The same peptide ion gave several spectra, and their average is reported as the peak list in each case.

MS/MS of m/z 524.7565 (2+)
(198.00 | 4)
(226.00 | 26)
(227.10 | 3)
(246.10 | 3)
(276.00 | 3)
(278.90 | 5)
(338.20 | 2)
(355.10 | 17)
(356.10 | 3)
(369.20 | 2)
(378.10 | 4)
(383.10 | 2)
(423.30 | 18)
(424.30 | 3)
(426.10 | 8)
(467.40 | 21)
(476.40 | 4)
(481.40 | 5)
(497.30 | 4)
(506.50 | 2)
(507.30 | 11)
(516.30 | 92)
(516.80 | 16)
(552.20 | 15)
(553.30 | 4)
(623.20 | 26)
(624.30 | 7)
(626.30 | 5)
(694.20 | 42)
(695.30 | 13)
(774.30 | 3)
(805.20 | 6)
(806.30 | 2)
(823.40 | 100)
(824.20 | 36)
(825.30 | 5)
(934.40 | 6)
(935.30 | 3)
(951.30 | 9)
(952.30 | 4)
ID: PQEAAEFTR - 0.99
Molecular formula: C45H69N13O16
Calculated mass: 1047.4985 Da
Bonds covered: 7 of 8
Order taken from the database: T8-R9
Ion assignments: 276.00 y2, 423.30 y3, 552.20 y4, 623.20 y5, 694.20 y6, 823.40 y7, 951.30 y8, 476.40 y8 2+, 226.00 b2, 355.10 b3, 426.10 b4, 497.30 b5, 626.30 b6, 805.20 y7-H2O, 934.40 y8-NH3, 467.40 y8-H2O 2+, 338.20 b3-NH3, 198.00 a2, 356.10 b3 M+1, 424.30 y3 M+1, 553.30 y4 M+1, 624.30 y5 M+1, 695.30 y6 M+1, 935.30 y8-NH3 M+1, 952.30 y8 M+1

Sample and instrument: Derived from Escherichia coli. Fragmentation technique: CID. Fragment masses are of low resolution, good to about 0.5 m/z.